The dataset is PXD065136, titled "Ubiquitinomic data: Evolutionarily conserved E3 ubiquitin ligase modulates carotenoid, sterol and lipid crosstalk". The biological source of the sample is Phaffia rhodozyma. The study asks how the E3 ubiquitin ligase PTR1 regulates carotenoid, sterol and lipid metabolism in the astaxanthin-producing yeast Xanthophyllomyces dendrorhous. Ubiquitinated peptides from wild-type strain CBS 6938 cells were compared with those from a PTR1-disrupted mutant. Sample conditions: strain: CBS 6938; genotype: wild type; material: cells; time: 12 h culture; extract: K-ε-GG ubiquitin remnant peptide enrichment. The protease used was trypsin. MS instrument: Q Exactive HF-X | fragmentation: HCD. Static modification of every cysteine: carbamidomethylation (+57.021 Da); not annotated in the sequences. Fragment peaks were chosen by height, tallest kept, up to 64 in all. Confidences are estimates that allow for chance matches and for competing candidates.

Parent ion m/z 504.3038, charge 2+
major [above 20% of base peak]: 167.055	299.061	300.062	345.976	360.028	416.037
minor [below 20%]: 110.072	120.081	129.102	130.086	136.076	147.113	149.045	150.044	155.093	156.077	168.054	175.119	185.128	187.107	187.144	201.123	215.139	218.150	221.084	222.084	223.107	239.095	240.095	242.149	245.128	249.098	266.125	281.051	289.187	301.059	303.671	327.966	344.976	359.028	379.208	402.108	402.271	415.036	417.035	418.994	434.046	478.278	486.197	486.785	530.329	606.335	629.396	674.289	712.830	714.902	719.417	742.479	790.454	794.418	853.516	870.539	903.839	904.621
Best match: HQLVQLAAK (0.90)
Mods: none | Formula: C45H78N14O12 | Calculated mass: 1006.5924 Da | Precursor mass error: +0.7 ppm | Share of listed intensity explained: 15% | Backbone bonds with an ion: 8 of 8 | Measured neutral mass: 1006.593 Da | Order not shown by the fragments: none
What each peak is: 147.11 is y1 | 218.15 is y2 | 289.19 is y3 | 402.27 is y4 | 530.33 is y5 | 629.40 is y6 | 742.48 is y7 | 870.54 is y8 | 266.13 is b2 | 379.21 is b3 | 478.28 is b4 | 606.34 is b5 | 303.67 is b5 2+ | 719.42 is b6 | 790.45 is b7 | 129.10 is y1-H2O | 130.09 is y1-NH3 | 201.12 is y2-NH3 | 853.52 is y8-NH3 | 249.10 is b2-NH3 | 110.07 is immonium H